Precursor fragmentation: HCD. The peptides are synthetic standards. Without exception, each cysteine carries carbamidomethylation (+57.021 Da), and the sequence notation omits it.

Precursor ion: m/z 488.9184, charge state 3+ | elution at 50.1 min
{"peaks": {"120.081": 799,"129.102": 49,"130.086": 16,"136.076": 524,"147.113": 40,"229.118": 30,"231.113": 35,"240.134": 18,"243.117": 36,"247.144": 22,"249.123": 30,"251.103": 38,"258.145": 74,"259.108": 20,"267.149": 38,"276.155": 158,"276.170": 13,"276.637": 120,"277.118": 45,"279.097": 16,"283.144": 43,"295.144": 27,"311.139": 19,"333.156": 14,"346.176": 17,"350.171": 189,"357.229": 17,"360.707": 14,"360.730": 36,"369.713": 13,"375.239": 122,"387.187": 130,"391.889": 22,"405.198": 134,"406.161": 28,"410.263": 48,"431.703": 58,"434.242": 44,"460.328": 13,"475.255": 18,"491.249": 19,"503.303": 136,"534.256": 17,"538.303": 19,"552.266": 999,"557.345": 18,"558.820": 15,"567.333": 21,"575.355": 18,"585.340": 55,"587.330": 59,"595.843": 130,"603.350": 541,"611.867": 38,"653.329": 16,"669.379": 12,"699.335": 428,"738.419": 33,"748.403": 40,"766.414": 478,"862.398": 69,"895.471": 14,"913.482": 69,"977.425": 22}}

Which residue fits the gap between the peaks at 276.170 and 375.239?
The gap comes to 99.069. The residue that fits is valine (V), residue mass 99.068.

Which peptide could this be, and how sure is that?
  KFVLDYFFEEK (confidence 0.99)

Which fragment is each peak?
| m/z | ion |
|---|---|
| 120.081 | F immonium |
| 129.102 | y1-H2O |
| 130.086 | y1-NH3 |
| 136.076 | Y immonium |
| 147.113 | y1 |
| 229.118 | internal LD |
| 247.144 | internal FV |
| 249.123 | internal FE-CO |
| 251.103 | internal DY-CO |
| 258.145 | y2-H2O |
| 259.108 | internal FE-H2O |
| 267.149 | internal FF-CO |
| 276.155 | y2 |
| 276.170 | b2 |
| 276.637 | y4^2 |
| 277.118 | internal FE |
| 279.097 | internal DY |
| 283.144 | internal YF-CO |
| 295.144 | internal FF |
| 311.139 | internal YF |
| 350.171 | y5^2 |
| 357.229 | b3-H2O |
| 375.239 | b3 |
| 387.187 | y3-H2O |
| 405.198 | y3 |
| 406.161 | internal FEE |
| 431.703 | y6^2 |
| 475.255 | internal FVLD |
| 491.249 | internal VLDY |
| 534.256 | y4-H2O |
| 552.266 | y4 |
| 575.355 | a5 |
| 585.340 | b5-H2O |
| 603.350 | b5 |
| 699.335 | y5 |
| 738.419 | a6 |
| 748.403 | b6-H2O |
| 766.414 | b6 |
| 862.398 | y6 |
| 895.471 | b7-H2O |
| 913.482 | b7 |
| 977.425 | y7 |

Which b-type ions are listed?
b2, b3, b5, b6 and b7.

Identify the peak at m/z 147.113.
Ion y1 is the peak at m/z 147.113: the last residue (K), charge 1+.

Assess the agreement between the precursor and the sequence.
A theoretical m/z of 488.9185 puts the error at -0.2 ppm.

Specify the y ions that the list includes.
y1, y2, y3, y4, y5, y6 and y7.